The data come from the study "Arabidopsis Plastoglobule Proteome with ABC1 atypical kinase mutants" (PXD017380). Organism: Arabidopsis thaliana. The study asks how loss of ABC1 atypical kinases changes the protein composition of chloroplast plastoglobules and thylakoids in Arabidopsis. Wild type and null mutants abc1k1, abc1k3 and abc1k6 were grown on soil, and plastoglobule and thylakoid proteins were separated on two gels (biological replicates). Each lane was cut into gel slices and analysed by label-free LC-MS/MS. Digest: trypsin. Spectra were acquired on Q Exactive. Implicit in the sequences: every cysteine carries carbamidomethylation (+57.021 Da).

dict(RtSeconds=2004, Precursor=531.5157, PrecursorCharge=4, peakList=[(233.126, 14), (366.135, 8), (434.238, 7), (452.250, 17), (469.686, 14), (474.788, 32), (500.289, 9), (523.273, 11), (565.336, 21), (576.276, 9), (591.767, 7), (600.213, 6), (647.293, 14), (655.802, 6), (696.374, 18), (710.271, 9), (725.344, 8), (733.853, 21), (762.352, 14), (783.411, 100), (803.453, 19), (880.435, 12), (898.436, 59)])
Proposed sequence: AGISNLTGVQGAVNIQGEDQK with an aluminium ion in place of three protons (+23.958 Da) (unlocalised)
Posterior probability: 0.40
Assignments: 469.686 y8-17^2+, 591.767 y11^2+, 600.213 y5, 647.293 y12-17^2+, 655.802 y12^2+, 696.374 b8-18, 710.271 y6-18, 725.344 y14-17^2+, 733.853 y14^2+